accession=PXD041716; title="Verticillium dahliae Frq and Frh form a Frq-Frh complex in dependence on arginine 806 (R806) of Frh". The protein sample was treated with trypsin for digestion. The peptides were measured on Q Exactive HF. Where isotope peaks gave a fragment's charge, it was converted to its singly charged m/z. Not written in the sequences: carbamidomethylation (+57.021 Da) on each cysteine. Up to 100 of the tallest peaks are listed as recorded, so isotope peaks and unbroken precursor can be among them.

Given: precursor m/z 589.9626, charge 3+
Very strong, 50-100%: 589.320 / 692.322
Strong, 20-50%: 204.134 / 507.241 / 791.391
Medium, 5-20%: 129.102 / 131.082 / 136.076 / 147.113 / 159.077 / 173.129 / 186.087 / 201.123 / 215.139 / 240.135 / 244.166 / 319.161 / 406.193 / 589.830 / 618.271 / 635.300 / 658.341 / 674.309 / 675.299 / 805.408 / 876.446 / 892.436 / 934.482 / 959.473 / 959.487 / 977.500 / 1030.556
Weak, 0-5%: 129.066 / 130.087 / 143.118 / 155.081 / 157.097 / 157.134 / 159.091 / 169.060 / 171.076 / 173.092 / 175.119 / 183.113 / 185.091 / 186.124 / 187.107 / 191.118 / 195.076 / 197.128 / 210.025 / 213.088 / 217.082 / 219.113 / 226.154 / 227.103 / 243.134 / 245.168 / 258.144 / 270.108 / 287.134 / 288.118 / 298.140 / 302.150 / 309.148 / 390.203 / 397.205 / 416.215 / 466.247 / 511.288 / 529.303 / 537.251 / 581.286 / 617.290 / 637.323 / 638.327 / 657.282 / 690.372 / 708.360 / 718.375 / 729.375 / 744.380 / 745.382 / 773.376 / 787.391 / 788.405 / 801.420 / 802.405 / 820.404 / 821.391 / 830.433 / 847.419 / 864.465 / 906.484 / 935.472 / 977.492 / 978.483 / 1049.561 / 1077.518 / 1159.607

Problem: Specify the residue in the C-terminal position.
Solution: The residue is lysine (K).

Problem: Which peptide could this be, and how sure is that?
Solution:
1) SAEKLEFATVGQTSDGK | 99%

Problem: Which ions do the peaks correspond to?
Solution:
y7 692.322
y8 791.391
y5 507.241
y2 204.134
y1-H2O 129.102
b7 805.408
b9-H2O 959.487
y4 406.193
int(TV-CO) 173.129
b6 658.341
b8 876.446
y9 892.436
a2 131.082
b2 159.077
y3 319.161
y1 147.113
int(TV) 201.123
y6-NH3 618.271
y6 635.300
y7-H2O 674.309
y7-NH3 675.299
int(LE-CO) 215.139
int(GQ) 186.087
int(EK-H2O) 240.135
b5 529.303
y1-NH3 130.087
y2-H2O 186.124
int(EK) 258.144
b3 288.118
b4 416.215
int(LE) 243.134
int(GQT) 287.134
int(AT) 173.092
b9 977.492
b3-H2O 270.108
int(VG) 157.097
int(AT-H2O) 155.081
int(LEF) 390.203
y8-H2O 773.376
b5-H2O 511.288
y6-H2O 617.290
y6-H2O^2 309.148
int(FA) 219.113
int(FA-CO) 191.118
int(TV-H2O) 183.113
y2-NH3 187.107